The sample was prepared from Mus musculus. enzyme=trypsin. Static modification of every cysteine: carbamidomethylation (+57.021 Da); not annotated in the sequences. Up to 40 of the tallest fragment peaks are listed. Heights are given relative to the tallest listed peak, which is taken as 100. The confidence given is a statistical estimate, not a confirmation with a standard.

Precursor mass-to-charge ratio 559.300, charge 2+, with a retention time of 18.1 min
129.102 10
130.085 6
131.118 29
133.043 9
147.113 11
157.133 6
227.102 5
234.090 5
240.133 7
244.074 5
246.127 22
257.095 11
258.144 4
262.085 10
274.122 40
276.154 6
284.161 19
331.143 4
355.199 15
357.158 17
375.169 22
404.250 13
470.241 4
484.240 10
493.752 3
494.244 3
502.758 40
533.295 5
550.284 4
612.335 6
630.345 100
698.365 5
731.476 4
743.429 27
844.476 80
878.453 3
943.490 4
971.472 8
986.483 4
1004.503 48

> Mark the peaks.
y1-18 129.102
y1-17 130.085
C(cam) immonium 133.043
y1 147.113
internal PE 227.102
internal CT-28 234.090
internal CT-18 244.074
a2 246.127
y2-18 258.144
internal CT 262.085
b2 274.122
y2 276.154
internal PEK 355.199
b3-18 357.158
b3 375.169
y3 404.250
b4-18 470.241
internal PEKE 484.240
y8-18^2 493.752
y8-17^2 494.244
y8^2 502.758
y4 533.295
y5-18 612.335
y5 630.345
y6 743.429
y7 844.476
y8 1004.503

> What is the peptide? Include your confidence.
ICTLPEKEK, probability 0.99

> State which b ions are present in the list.
b2 and b3.